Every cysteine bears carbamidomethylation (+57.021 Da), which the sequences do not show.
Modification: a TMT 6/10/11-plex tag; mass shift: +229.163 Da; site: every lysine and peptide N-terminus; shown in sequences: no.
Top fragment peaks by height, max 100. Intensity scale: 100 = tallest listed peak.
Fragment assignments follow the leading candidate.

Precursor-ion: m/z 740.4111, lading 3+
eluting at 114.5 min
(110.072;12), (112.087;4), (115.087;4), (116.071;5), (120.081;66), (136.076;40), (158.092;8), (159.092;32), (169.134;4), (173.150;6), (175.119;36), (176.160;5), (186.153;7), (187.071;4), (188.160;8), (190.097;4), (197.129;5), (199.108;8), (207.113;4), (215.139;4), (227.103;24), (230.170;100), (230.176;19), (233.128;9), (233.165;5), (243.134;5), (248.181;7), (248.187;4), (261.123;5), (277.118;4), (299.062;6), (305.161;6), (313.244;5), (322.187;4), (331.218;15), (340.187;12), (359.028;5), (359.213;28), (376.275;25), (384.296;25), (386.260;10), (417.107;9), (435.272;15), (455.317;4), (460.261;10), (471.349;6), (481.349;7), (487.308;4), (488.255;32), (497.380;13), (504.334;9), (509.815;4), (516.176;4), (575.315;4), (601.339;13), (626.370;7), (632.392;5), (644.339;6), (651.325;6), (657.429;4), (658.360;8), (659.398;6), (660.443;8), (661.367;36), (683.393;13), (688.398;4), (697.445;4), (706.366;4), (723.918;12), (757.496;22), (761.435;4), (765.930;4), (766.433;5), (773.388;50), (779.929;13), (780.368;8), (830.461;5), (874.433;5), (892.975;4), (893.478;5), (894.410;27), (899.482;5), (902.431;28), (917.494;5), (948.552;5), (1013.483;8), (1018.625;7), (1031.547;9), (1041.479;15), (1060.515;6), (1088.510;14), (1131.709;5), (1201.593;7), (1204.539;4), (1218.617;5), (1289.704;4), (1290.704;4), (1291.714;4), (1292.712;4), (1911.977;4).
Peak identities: 175.119 -> y_1, 322.187 -> y_2, 435.272 -> y_3, 661.367 -> y_5, 1018.625 -> y_6, 509.815 -> y_6++, 1131.709 -> y_7, 659.398 -> y_8++, 723.918 -> y_9++, 359.213 -> b_1, 488.255 -> b_2, 601.339 -> b_3, 658.360 -> b_4, 773.388 -> b_5, 902.431 -> b_6, 1088.510 -> b_7, 1201.593 -> b_8, 779.929 -> b_9++, 892.975 -> b_11++, 158.092 -> y_1-NH3, 305.161 -> y_2-NH3, 644.339 -> y_5-NH3, 331.218 -> a_1, 460.261 -> a_2, 874.433 -> a_6, 1060.515 -> a_7, 199.108 -> internal PE-CO, 215.139 -> internal EL-CO, 227.103 -> internal PE, 243.134 -> internal EL, 340.187 -> internal PEL, 455.317 -> internal KP, 471.349 -> internal LK, 657.429 -> internal WLK, 697.445 -> internal LKPE, 112.087 -> imm. R-NH3, 120.081 -> imm. F, 159.092 -> imm. W, 230.170 -> tag ion, 893.478 -> b_11++ isotope
Candidate: EELGDEWLKPELFR (confident)
Molecular formula: C97[13C]8H161N21[15N]2O29
Precursor mass error: +3.4 ppm
Intensity explained: 58%
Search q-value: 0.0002
Observed mass: 2218.211 Da
Residues the ladder does not order: P10-E11

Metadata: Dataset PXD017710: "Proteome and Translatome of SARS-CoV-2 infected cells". The analysed material came from Homo sapiens. The sample: run type: fraction series; material: cells; fraction: 4. The protein sample was treated with trypsin for digestion. Mass spectrometer: Q Exactive HF. Fragmentation method: HCD.